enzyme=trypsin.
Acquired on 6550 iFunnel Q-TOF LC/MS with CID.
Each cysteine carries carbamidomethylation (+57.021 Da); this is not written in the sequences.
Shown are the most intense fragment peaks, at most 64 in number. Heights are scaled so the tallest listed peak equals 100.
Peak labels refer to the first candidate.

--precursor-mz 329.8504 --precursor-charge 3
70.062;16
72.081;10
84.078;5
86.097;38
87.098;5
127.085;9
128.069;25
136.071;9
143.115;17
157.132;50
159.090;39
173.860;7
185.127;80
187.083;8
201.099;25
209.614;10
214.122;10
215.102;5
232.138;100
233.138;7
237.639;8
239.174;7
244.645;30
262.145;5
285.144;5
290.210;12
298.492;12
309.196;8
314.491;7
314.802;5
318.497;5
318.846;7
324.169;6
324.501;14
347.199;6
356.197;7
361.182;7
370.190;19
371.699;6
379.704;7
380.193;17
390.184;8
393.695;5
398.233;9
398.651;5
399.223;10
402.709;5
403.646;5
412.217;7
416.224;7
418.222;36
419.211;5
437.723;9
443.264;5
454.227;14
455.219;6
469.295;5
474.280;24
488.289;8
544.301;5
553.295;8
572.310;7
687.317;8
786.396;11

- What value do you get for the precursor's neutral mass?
  986.529 Da, obtained as 3 × (m/z − 1.00728).

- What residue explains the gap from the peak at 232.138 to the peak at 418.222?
  The spacing comes out at 186.084. That corresponds to tryptophan (W), residue mass 186.079.

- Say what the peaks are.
  - 232.138: y2
- 418.222: y3
- 209.614: y3++
- 437.723: y7++
- 185.127: b2
- 399.223: b4
- 201.099: y3-NH3++
- 687.317: y5-NH3
- 786.396: y6-NH3
- 393.695: y6-NH3++
- 553.295: b5-NH3
- 370.190: b6-NH3++
- 157.132: a2
- 324.169: p-NH3+++
- 215.102: internal-VD
- 72.081: V immonium
- 86.097: L/I immonium
- 159.090: W immonium
- 87.098: L/I immonium isotope

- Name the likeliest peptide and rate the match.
  LAVDK[Carbamyl]WGR, probability 0.90